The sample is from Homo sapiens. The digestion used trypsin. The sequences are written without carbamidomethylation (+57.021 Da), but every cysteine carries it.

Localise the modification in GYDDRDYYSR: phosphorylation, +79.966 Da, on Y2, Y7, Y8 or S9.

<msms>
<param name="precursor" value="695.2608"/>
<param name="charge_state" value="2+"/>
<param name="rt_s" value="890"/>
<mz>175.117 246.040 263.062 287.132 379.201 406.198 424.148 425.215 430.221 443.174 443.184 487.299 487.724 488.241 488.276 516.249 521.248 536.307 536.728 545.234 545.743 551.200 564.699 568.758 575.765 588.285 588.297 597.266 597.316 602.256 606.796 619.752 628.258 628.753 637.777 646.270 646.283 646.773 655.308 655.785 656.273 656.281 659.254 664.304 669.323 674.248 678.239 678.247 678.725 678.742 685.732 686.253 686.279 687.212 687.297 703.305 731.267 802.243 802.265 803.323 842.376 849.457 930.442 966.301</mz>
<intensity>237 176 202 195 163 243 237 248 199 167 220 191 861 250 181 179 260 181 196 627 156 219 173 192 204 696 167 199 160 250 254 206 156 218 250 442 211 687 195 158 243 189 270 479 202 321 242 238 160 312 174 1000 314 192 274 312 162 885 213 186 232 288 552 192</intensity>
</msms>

Supporting ion data: y7^2 at 487.724, y4 at 588.285 and b6 at 802.243. Fit: Y2, not Y7. The assignment to Y2 agrees with y7^2 at 487.724, y4 at 588.285 and b6 at 802.243, while the assignment to Y8 does not. Modification at Y2 explains y7^2 at 487.724, y4 at 588.285 and b6 at 802.243; modification at S9 does not. Result: site Y2, GY[+79.9663]DDRDYYSR.

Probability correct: 0.99
Fragment assignments: precursor-18^2 at 686.253 | b6 at 802.243 | y7^2 at 487.724 | y4 at 588.285 | precursor-98^2 isotope at 646.773 | y8^2 at 545.234 | precursor-98^2 at 646.270 | y5-17 at 686.279 | y5 at 703.305 | y3 at 425.215 | y1 at 175.117 | y6-17 at 842.376 | y8-17^2 at 536.728 | b5 at 687.212